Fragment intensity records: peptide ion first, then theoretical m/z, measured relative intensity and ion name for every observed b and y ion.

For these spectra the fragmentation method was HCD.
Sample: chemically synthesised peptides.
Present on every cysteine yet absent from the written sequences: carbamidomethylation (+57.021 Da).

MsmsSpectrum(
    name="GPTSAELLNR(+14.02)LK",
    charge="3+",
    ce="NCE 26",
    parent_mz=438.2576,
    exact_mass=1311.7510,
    mz_array=[147.113, 155.081, 256.129, 260.197, 329.224, 343.161, 385.766, 430.314, 450.287, 485.806, 527.288, 529.322, 544.357, 579.846, 657.441, 770.525, 899.567, 970.604],
    intensity_array=[30, 19, 7, 1, 2, 1, 7, 2, 6, 26, 12, 73, 17, 100, 15, 10, 5, 4],
    label=["y1", "b2", "b3", "y2", "y5(2+)", "b4", "y6(2+)", "y3", "y7(2+)", "y8(2+)", "b10(2+)", "y9(2+)", "y4", "y10(2+)", "y5", "y6", "y7", "y8"]
)

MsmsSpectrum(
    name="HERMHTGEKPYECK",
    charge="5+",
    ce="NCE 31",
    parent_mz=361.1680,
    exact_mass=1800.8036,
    mz_array=[147.113, 212.109, 231.108, 267.109, 277.629, 307.143, 326.812, 346.158, 348.655, 396.682, 401.861, 412.702, 423.210, 425.193, 436.186, 477.223, 489.714, 499.230, 505.734, 553.762, 554.250, 556.258, 599.249, 691.309, 696.302, 824.397, 978.421],
    intensity_array=[29, 50, 33, 19, 10, 96, 5, 87, 18, 8, 4, 15, 20, 28, 31, 5, 53, 13, 18, 9, 31, 8, 35, 9, 100, 12, 5],
    label=["y1", "b3(2+)", "b5(3+)", "b2", "b4(2+)", "y2", "b8(3+)", "b5(2+)", "y5(2+)", "b6(2+)", "b10(3+)", "y6(2+)", "b3", "b7(2+)", "y3", "y7(2+)", "b8(2+)", "b12(3+)", "y8(2+)", "b9(2+)", "b4", "y9(2+)", "y4", "b5", "y5", "y6", "b8"]
)

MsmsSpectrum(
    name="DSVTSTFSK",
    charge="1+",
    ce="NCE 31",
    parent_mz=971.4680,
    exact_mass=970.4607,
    mz_array=[147.113, 234.145, 302.135, 381.213, 403.182, 482.261, 569.293, 670.341, 856.441],
    intensity_array=[16, 56, 34, 97, 80, 91, 85, 100, 37],
    label=["y1", "y2", "b3", "y3", "b4", "y4", "y5", "y6", "y8"]
)

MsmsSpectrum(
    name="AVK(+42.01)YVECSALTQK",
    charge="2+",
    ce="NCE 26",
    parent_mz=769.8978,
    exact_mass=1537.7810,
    mz_array=[147.113, 171.113, 275.171, 341.218, 376.219, 489.303, 504.282, 560.340, 603.350, 647.372, 684.845, 732.393, 807.403, 936.445, 1035.514, 1198.577, 1368.683],
    intensity_array=[3, 12, 4, 82, 29, 11, 21, 3, 12, 12, 60, 2, 22, 66, 80, 100, 16],
    label=["y1", "b2", "y2", "b3", "y3", "y4", "b4", "y5", "b5", "y6", "y11(2+)", "b6", "y7", "y8", "y9", "y10", "y11"]
)

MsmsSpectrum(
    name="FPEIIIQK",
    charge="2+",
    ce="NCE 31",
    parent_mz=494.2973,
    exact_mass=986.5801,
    mz_array=[147.113, 245.128, 275.171, 374.171, 388.255, 420.763, 487.255, 501.340, 600.339, 614.424, 713.423, 743.466, 840.519],
    intensity_array=[7, 8, 7, 6, 8, 100, 3, 9, 4, 18, 2, 24, 15],
    label=["y1", "b2", "y2", "b3", "y3", "y7(2+)", "b4", "y4", "b5", "y5", "b6", "y6", "y7"]
)

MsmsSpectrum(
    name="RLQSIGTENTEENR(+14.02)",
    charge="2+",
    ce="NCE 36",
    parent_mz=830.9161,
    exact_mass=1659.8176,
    mz_array=[189.135, 270.192, 303.178, 398.251, 432.220, 550.788, 598.367, 655.389, 662.310, 776.353, 885.479, 905.396, 999.522, 1063.465, 1100.569, 1176.549, 1229.612, 1263.581, 1358.655, 1472.698, 1504.724],
    intensity_array=[67, 6, 100, 11, 33, 10, 26, 8, 7, 26, 43, 7, 26, 36, 8, 8, 35, 26, 59, 32, 12],
    label=["y1", "b2", "y2", "b3", "y3", "b10(2+)", "b5", "b6", "y5", "y6", "b8", "y7", "b9", "y9", "b10", "y10", "b11", "y11", "b12", "b13", "y13"]
)